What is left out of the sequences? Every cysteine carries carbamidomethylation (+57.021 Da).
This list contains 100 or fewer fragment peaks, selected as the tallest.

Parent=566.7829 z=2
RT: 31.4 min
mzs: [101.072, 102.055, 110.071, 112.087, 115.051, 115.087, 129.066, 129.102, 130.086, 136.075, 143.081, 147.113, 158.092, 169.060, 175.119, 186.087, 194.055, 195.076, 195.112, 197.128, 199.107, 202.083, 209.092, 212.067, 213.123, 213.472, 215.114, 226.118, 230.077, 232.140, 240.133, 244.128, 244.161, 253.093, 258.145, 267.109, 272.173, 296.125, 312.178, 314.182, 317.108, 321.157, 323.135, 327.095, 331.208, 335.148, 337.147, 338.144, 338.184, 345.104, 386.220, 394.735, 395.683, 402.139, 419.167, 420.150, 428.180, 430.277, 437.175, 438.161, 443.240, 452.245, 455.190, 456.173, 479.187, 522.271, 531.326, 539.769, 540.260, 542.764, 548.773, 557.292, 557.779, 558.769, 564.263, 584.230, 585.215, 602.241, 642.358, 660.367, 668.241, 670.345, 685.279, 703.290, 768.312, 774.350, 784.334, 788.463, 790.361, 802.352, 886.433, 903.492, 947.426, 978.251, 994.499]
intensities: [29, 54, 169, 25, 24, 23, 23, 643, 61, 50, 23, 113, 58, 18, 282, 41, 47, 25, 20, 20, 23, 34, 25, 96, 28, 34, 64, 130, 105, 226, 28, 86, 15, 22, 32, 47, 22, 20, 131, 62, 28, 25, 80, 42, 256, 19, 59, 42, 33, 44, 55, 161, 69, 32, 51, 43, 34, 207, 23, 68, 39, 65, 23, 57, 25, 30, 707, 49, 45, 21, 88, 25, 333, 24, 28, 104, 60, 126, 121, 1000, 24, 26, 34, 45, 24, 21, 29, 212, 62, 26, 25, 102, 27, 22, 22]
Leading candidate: (+27.99)-SNDKETVVGR (90%)
Mods: formylation on the N-terminus
Chemical formula: C45H77N15O19
Monoisotopic mass: 1131.5520 Da
Cleavages seen: 8 of 9
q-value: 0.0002
Protein: Cation-dependent mannose-6-phosphate receptor (M6pr, P24668)
Protein's organism: Mus musculus
Order taken from the database: S1-N2
Peak assignments: 102.055: imm E, 112.087: imm R-NH3, 158.092: y1-NH3, 175.119: y1, 202.083: a2, 212.067: b2-H2O, 215.114: y2-NH3, 230.077: b2, 232.140: y2, 240.133: internal KE-H2O, 244.128: internal DK, 258.145: internal KE, 314.182: y3-NH3, 317.108: a3, 327.095: b3-H2O, 331.208: y3, 345.104: b3, 386.220: y7-NH3(2+), 394.735: y7(2+), 430.277: y4, 443.240: y8-H2O(2+), 452.245: y8(2+), 455.190: b4-H2O, 456.173: b4-NH3, 531.326: y5, 557.779: precursor-H2O(2+), 584.230: b5-H2O, 585.215: b5-NH3, 602.241: b5, 642.358: y6-H2O, 660.367: y6, 685.279: b6-H2O, 703.290: b6, 788.463: y7, 802.352: b7, 903.492: y8

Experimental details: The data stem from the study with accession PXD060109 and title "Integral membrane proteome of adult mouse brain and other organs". Sample from Mus musculus. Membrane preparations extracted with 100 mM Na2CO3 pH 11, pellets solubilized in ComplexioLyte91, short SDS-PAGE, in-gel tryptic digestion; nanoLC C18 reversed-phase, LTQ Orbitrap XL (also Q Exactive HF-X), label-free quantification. Proteins were digested with trypsin.